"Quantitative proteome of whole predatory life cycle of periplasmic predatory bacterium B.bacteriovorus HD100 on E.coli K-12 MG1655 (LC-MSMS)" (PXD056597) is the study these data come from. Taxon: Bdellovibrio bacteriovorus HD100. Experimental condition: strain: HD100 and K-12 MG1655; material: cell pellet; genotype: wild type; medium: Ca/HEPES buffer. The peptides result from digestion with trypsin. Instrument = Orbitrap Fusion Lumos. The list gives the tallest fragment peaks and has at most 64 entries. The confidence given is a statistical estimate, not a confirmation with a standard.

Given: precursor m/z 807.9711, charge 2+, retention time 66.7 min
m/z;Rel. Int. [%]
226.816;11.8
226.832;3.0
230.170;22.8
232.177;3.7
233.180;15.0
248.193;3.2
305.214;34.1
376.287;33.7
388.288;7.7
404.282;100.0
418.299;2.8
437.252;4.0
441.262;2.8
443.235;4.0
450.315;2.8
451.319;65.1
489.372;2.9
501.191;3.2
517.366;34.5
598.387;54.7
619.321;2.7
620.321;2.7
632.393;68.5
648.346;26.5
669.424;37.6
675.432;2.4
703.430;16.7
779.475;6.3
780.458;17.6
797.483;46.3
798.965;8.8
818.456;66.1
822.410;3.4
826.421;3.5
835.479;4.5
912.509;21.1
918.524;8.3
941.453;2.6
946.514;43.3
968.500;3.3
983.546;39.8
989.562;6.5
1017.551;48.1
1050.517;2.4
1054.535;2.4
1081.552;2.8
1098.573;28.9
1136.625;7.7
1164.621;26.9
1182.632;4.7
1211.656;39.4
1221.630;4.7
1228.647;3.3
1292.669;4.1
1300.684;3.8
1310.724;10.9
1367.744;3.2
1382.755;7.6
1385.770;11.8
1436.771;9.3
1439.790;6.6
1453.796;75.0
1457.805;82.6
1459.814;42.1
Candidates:
1) [+304.2071]-VIDADQAFK[+304.2071]	0.99
Theoretical neutral mass: 1613.9274 Da | Error: +0.2 ppm | Cleavages seen: 8 of 8 | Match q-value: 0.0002 | Protein: 4-hydroxyphenylpyruvate dioxygenase (Bd3543, Q6MHJ8) | Location: 86-94 | Organism: Bdellovibrio bacteriovorus | Observed mass: 1613.928 Da | Stretches of unproven order: none
Assigned peaks:
y1 451.319
y2 598.387
y3 669.424
y4 797.483
y5 912.509
y6 983.546
y7 1098.573
y8 1211.656
b1 404.282
b2 517.366
b3 632.393
b4 703.430
b5 818.456
b6 946.514
b7 1017.551
b8 1164.621
y4-H2O 779.475
y4-NH3 780.458
y7-NH3 1081.552
a1 376.287
a2 489.372
a4 675.432
a6 918.524
a7 989.562
a8 1136.625
precursor-H2O++ 798.965
whole tag 305.214